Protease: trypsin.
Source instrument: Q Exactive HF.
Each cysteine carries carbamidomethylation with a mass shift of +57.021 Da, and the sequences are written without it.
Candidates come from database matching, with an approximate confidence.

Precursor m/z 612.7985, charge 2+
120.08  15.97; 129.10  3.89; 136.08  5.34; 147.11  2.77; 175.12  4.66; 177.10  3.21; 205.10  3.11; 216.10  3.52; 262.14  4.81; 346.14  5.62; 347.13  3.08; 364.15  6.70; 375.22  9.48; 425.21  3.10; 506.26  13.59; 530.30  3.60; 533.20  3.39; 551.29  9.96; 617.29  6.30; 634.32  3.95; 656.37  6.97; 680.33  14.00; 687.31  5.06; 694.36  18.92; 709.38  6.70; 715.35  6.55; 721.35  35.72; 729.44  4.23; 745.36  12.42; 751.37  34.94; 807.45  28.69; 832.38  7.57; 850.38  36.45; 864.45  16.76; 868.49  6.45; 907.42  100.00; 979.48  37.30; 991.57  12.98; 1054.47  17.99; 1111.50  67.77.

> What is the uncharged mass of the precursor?
The calculation (m/z − 1.00728) × 2 returns 1223.582 Da.

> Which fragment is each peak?
y(1) +K (147.11); y(2) +D (262.14); y(3) +L (375.22); y(4) +M (506.26); y(5) +Q (634.32); y(6) +S (721.35); y(8) +GE (907.42); y(10) +GF (1111.50); b(8) (850.38); y(1)-H2O (129.10); y(5)-NH3 (617.29); int GF-CO (177.10); int GF (205.10); int SQ (216.10); imm. F (120.08)

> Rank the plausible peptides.
1. LGFGESQMLDK (prob. 0.99)

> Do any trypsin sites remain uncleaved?
Missed sites: 0.